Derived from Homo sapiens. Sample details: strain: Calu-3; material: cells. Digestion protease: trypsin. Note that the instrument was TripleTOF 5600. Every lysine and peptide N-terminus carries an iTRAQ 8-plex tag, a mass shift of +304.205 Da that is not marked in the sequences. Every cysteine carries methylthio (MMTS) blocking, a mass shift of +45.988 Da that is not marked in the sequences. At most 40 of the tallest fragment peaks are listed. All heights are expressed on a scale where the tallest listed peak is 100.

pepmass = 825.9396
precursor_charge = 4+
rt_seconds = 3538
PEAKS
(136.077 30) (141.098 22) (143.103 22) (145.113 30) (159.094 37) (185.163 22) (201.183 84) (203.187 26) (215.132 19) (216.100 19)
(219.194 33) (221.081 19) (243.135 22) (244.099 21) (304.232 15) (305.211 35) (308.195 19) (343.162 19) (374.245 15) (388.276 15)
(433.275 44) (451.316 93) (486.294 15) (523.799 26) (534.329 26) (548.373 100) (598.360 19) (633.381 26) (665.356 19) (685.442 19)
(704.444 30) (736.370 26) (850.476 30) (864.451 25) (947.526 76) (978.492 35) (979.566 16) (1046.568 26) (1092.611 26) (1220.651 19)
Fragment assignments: y1 = 451.316, y2 = 548.373, y3 = 685.442, b1 = 433.275, b2 = 534.329, b3 = 633.381, b6 = 947.526, b7 = 1046.568, DQV internal = 343.162, imm(Y) = 136.077
Matches:
1. QTVADQVLVGSYCVFSNQGGLVHPK	0.90
Mods: only the fixed ones | Intensity explained: 38% | Backbone bonds with an ion: 8 of 24 | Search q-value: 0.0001 | Protein: Eukaryotic translation initiation factor 6 (EIF6, P56537) | Position in protein: 140-164 | Protein's organism: Homo sapiens | Measured neutral mass: 3299.729 Da | Residues whose order the peaks leave open: A4-Q6, L8-V22